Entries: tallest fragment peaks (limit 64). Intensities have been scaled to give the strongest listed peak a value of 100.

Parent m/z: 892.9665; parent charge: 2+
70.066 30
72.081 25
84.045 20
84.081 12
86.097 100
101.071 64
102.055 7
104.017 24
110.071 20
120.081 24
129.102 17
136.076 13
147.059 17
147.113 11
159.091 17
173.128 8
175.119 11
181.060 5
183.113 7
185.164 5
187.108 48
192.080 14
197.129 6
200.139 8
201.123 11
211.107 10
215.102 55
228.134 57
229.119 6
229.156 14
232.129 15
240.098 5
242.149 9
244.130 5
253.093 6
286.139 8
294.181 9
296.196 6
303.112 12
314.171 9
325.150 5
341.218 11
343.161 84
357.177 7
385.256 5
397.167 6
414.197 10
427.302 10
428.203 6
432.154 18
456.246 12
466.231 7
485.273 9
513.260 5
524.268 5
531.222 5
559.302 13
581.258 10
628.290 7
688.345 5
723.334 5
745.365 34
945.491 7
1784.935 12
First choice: DVQIGDIVTVGEC[Propionamide]RPL
Estimated probability: 99%
Modified residues: propionamide on C13 | Molecular formula: C76H129N21O26S | Theoretical neutral mass: 1783.9138 Da | Mass error: +2.6 ppm | Source protein: Small ribosomal subunit protein uS17 (RPS11, P62280) | Residues: 119-134 | Specificity: one end was not made by the enzyme | Order taken from the database: D1-V2, G5-D6, I7-V10, P15-L16
Annotated peaks: y2 +PL = 229.156, y3 +R = 385.256, y4 +C[Propionamide] = 559.302, y5 +E = 688.345, y6 +G = 745.365, b2 +DV = 215.102, b3 +Q = 343.161, b4 +I = 456.246, b6 +GD = 628.290, b3-H2O = 325.150, a2 = 187.108, int. VT-CO = 173.128, int. VT-H2O = 183.113, int. VQ-CO = 200.139, int. VT = 201.123, int. VQ = 228.134, int. DI = 229.119, int. QI = 242.149, int. IGD = 286.139, int. VQI = 341.218, int. QIGD = 414.197, imm(P) = 70.066, imm(V) = 72.081, imm(E-H2O) = 84.045, imm(L/I) = 86.097, imm(Q) = 101.071, imm(E) = 102.055

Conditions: The sample under study is from Homo sapiens. Sample conditions: strain: SH-SY5Y; material: cell lysate tryptic digest (pooled, untreated cells); treatment: none (unconverted control digest); dose: none. The sample was digested using trypsin. Measurements were performed with Q Exactive as the instrument.